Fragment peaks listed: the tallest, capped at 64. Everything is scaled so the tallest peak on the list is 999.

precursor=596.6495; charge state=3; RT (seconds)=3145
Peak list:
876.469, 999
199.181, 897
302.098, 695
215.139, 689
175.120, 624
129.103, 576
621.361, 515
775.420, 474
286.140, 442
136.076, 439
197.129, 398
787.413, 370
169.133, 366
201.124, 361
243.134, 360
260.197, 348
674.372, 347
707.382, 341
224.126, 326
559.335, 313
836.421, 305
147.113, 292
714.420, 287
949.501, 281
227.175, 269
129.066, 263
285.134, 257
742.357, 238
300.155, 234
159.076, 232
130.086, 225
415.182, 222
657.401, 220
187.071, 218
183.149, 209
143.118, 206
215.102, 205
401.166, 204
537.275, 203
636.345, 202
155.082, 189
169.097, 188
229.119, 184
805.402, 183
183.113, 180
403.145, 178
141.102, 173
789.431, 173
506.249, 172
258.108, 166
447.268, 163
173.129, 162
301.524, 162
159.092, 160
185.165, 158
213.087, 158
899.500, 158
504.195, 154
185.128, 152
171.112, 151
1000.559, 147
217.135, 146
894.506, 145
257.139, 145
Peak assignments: y1-H2O (129.103), y1-NH3 (130.086), y1 (147.113), a2 (199.181), b2 (227.175), y2 (260.197), internal LDG (286.140), internal DAI (300.155), internal DGE (302.098), internal DGEV (401.166), internal TDDA (403.145), internal LDGE (415.182), y6 (674.372), b7 (742.357), y7 (775.420), y8 (876.469)
Peptide matches: {"LLDGEVDAVTTDDAILK": "99%"}
Modifications: none
Elemental formula: C77H130N18O30
Monoisotopic mass: 1786.9200 Da
Bonds covered: 7 of 16
Residues whose order the peaks leave open: D3-D7, A8-V9, D12-I15

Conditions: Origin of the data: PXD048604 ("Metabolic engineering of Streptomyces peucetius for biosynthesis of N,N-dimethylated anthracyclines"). The analysed material came from Streptomyces peucetius subsp. caesius. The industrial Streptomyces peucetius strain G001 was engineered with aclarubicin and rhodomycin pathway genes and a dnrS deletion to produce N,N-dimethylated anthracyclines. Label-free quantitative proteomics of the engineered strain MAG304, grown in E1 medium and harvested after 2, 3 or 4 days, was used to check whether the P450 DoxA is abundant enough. Digestion enzyme: trypsin. Measured on Q Exactive HF (HCD).